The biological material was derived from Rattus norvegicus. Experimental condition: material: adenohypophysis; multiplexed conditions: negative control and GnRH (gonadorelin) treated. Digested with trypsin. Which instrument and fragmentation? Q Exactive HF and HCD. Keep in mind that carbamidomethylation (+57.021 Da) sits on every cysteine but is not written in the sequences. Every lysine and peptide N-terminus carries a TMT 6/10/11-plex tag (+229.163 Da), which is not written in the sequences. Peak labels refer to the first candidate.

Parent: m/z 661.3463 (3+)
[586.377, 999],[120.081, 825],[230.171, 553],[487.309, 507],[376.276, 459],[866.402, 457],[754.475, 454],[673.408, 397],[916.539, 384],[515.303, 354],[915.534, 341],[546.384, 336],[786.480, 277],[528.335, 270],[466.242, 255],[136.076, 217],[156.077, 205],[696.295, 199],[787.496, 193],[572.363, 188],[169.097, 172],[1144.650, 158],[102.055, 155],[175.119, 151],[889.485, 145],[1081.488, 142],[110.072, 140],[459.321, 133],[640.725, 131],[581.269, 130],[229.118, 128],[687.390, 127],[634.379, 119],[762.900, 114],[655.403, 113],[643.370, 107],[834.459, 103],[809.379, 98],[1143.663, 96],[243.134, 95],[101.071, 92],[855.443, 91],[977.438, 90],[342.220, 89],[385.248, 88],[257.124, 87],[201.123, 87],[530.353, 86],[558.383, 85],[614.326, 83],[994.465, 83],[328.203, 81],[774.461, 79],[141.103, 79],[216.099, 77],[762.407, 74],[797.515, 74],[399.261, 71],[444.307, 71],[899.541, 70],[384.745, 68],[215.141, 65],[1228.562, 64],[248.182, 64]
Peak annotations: {"175.119": "y1", "466.242": "y4", "581.269": "y5", "696.295": "y6", "809.379": "y7", "866.402": "y8", "994.465": "y9", "1081.488": "y10", "1228.562": "y11", "487.309": "b3", "586.377": "b4", "754.475": "b6", "977.438": "y9-NH3", "558.383": "a4", "101.071": "imm Q", "120.081": "imm F", "136.076": "imm Y", "230.171": "cleaved tag"}
Putative peptide: SVAVPAFSQGLDDYGAR
Posterior probability: 99%
Modified residues: only the fixed ones | Molecular formula: C85[13C]4H137N22[15N]O28 | Backbone bonds with an ion: 11 of 16 | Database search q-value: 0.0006 | Protein match: BAR/IMD domain-containing adapter protein 2 (Baiap2, Q6GMN2) | Location: 493-509 | Peptide ends: one end was not made by the enzyme | Order not fixed by the main ion series: S1-A3, P5-A6, Y14-A16